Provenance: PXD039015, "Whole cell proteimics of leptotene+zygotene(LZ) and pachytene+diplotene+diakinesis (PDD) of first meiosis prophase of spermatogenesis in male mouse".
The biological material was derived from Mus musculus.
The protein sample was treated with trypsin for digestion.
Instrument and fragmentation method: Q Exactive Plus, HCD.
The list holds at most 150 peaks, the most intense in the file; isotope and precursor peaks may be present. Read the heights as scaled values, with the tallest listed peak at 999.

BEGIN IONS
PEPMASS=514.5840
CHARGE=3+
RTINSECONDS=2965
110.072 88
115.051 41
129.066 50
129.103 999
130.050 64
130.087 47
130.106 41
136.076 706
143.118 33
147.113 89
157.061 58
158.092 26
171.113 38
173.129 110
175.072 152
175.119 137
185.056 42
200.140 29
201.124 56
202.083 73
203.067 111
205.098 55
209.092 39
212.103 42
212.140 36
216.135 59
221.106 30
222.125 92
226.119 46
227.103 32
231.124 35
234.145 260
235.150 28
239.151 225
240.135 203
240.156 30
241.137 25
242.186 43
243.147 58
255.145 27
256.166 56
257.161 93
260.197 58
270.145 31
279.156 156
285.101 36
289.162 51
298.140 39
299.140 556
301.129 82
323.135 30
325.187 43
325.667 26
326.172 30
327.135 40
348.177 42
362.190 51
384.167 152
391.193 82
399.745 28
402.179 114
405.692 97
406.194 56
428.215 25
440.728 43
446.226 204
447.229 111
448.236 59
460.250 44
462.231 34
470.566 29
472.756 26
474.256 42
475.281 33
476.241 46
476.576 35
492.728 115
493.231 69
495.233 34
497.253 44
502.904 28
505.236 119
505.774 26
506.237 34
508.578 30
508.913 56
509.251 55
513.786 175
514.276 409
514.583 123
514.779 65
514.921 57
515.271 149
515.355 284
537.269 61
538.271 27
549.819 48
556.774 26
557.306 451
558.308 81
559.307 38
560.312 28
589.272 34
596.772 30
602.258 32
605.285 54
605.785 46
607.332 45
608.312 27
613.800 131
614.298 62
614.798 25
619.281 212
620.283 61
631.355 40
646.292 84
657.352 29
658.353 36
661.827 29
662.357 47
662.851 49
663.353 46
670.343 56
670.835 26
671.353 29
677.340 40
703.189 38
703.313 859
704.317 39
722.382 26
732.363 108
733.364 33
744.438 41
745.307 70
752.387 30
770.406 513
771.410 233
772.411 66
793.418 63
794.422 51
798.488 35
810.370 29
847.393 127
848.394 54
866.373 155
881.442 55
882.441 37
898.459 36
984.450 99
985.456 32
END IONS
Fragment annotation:
| m/z | ion |
|---|---|
| 175.12 | y1+ +R |
| 391.19 | y3+ +SE |
| 505.24 | y4+ +N |
| 619.28 | y5+ +N |
| 732.36 | y6+ +L |
| 847.39 | y7+ +D |
| 984.45 | y8+ +H |
| 492.73 | y8++ |
| 556.77 | y9++ +K |
| 613.80 | y10++ +N |
| 670.34 | y11++ +I |
| 447.23 | y11+++ |
| 476.24 | y12+++ +S |
| 203.07 | b2+ +DS |
| 348.18 | b6++ |
| 810.37 | b7+ +D |
| 405.69 | b7++ |
| 462.23 | b8++ +L |
| 158.09 | y1-NH3+ |
| 602.26 | y5-NH3+ |
| 605.29 | y10-NH3++ |
| 661.83 | y11-NH3++ |
| 185.06 | b2-H2O+ |
| 298.14 | b3-H2O+ |
| 677.34 | b6-H2O+ |
| 175.07 | a2+ |
| 508.58 | p-H2O+++ |
| 508.91 | p-NH3+++ |
| 514.58 | p+++ |
| 110.07 | imm. H |
| 406.19 | b7++ iso1 |
| 476.58 | y12+++ iso1 |
| 493.23 | y8++ iso1 |
| 506.24 | y4+ iso1 |
| 509.25 | p-NH3+++ iso1 |
| 514.92 | p+++ iso1 |
| 605.79 | y10-NH3++ iso1 |
| 614.30 | y10++ iso1 |
| 614.80 | y10++ iso2 |
| 620.28 | y5+ iso1 |
| 733.36 | y6+ iso1 |
| 848.39 | y7+ iso1 |
| 985.46 | y8+ iso1 |
ID: DSINKHDLNNSER
Conf.: 0.99
Alternatives: n/a
Mods: none
Calculated mass: 1540.7230 Da
Error: +4.6 ppm
Intensity explained: 22%
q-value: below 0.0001
Observed mass: 1540.730 Da
Residues the ladder does not order: S11-E12